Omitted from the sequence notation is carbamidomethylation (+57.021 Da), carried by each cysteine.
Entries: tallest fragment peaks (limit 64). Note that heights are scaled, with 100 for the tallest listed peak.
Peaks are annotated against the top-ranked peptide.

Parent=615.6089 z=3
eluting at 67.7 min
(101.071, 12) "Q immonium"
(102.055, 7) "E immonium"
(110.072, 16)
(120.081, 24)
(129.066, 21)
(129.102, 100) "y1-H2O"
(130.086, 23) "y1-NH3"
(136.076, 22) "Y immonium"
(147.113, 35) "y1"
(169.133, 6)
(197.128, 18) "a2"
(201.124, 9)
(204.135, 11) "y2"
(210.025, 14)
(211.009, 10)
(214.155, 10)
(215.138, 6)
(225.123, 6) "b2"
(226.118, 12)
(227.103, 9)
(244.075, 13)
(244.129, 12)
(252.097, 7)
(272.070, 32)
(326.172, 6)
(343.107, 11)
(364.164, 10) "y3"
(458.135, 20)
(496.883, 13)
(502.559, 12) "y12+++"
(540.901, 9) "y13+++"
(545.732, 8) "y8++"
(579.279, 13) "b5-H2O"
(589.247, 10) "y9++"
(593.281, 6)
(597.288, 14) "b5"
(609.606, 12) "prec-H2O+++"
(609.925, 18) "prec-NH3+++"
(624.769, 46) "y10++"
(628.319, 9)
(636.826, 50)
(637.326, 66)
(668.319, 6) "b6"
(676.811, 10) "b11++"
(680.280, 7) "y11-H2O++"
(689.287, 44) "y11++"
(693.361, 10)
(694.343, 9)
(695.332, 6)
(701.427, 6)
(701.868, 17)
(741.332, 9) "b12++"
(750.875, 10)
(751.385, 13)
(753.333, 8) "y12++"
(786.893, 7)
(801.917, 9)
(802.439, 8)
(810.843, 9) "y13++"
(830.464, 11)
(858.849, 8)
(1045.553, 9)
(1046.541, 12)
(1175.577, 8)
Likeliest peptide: (-17.03)-QLDKEASYYRDECGK
Probability: 99%
Modifications: cyclisation to pyroglutamate on the N-terminus | Elemental formula: C78H117N21O29S | Monoisotopic mass: 1843.8047 Da | Intensity explained: 48% | Backbone bonds with an ion: 10 of 14 | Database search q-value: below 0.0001 | Protein match: ERC protein 2 (ERC2, O15083) | Location: 707-721 | Stretches of unproven order: Q1-L2, Y8-D11

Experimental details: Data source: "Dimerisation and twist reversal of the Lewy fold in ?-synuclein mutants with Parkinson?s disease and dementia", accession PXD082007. The sample was obtained from Homo sapiens. Sample details: material: brain; extract: sarkosyl-insoluble fraction; clinical group: Parkinson's disease; method: label-free LC-MS/MS, Q Exactive Plus. The protease used was trypsin. Fragmentation: HCD.